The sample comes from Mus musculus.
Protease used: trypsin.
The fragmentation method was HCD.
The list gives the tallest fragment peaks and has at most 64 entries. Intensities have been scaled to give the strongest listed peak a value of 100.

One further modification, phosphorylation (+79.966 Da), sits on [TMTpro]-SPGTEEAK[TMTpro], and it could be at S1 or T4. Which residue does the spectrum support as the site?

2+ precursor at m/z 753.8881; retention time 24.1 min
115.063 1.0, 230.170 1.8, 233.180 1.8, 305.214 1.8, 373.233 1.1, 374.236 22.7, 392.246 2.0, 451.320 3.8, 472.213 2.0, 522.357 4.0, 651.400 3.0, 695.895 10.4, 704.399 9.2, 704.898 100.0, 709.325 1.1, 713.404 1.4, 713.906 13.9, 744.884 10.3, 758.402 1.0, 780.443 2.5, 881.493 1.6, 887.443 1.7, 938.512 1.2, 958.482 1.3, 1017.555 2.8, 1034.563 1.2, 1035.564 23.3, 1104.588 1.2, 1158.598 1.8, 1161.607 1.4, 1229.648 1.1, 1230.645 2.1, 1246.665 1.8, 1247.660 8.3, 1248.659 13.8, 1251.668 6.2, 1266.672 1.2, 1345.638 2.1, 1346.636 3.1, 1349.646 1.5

ion(s): b1 at 472.213, y5 at 881.493 and y7 at 1035.564 | fits: S1 | does not fit: T4. Assigned site S1: [TMTpro]-S[Phospho]PGTEEAK[TMTpro].

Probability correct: 99%
Matched peaks: 305.214 (cleaved tag), 451.320 (y1), 472.213 (b1), 522.357 (y2), 651.400 (y3), 704.898 (parent-H3PO4^2), 709.325 (b4-H2O), 744.884 (parent-H2O^2), 758.402 (b5-H3PO4), 780.443 (y4), 881.493 (y5), 887.443 (b6-H3PO4), 938.512 (y6), 958.482 (b7-H3PO4), 1017.555 (y7-H2O), 1035.564 (y7)